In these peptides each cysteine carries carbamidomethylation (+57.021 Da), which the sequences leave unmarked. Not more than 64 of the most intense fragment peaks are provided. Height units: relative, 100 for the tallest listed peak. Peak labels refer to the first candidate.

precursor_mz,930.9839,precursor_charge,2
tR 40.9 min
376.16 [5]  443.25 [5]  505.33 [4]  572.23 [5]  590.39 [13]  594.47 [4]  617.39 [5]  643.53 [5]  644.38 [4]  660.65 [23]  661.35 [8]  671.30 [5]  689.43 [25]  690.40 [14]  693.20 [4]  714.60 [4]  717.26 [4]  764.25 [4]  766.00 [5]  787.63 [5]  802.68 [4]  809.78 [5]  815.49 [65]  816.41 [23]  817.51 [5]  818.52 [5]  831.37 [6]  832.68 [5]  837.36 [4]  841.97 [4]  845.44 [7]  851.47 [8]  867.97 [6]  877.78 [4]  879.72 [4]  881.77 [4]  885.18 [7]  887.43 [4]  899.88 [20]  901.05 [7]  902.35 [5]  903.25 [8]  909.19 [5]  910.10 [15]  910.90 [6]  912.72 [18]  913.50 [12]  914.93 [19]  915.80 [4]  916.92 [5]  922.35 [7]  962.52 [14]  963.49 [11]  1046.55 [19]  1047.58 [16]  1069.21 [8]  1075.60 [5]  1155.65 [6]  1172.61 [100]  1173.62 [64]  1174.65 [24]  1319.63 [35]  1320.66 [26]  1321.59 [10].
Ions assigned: 443.25 b4 | 590.39 y6 | 660.65 y12++ | 661.35 a6 | 671.30 b6-H2O | 689.43 b6 | 690.40 b6 13C | 815.49 y8 | 816.41 y8 13C | 962.52 y9 | 963.49 y9 13C | 1046.55 b9 | 1075.60 y10 | 1155.65 y11-NH3 | 1172.61 y11 | 1173.62 y11 13C | 1319.63 y12 | 1320.66 y12 13C
Suggested sequence: LDDVVFPLFPQGGGFPR (strong, 90%)
Molecular formula: C89H129N21O23 | Theoretical neutral mass: 1859.9570 Da | Precursor mass error: -2.0 ppm | Intensity explained: 58% | Backbone bonds with an ion: 7 of 16 | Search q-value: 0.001

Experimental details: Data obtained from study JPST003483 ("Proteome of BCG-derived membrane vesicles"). Sample from Mycobacterium tuberculosis variant bovis BCG. Sample conditions: strain: BCG; material: membrane vesicles; extract: SDS-PAGE in-gel tryptic digest. The protease here was trypsin. Spectra were acquired on LTQ Orbitrap Velos Pro. Fragments were measured at unit resolution, so match them within 0.5 m/z.